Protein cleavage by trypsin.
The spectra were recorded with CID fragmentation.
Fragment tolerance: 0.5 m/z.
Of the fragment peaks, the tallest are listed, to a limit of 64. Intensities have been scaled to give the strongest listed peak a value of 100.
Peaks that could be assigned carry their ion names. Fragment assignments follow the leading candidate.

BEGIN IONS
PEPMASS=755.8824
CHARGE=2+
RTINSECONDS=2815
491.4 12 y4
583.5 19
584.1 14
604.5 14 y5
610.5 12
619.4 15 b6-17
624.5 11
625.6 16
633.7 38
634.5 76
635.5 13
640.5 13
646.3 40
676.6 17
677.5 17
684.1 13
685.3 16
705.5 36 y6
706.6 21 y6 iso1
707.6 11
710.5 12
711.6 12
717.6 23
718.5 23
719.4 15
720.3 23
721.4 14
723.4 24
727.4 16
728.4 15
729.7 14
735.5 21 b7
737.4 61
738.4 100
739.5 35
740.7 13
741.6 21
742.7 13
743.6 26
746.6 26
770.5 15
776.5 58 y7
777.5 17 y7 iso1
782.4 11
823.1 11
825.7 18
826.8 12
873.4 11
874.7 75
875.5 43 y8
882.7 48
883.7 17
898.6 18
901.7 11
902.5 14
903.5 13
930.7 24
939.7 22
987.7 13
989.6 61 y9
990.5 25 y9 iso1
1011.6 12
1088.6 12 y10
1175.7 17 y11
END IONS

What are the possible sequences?
FGMSVNVATLQDTK (confidence 0.99)

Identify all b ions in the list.
b7.

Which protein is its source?
Mg-protoporphyrin IX chelatase (CHLRE_12g510800v5, A8IKQ6), residues 239 to 252.

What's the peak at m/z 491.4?
At m/z 491.4: y4, corresponding to the last 4 residues (QDTK), charge 1+.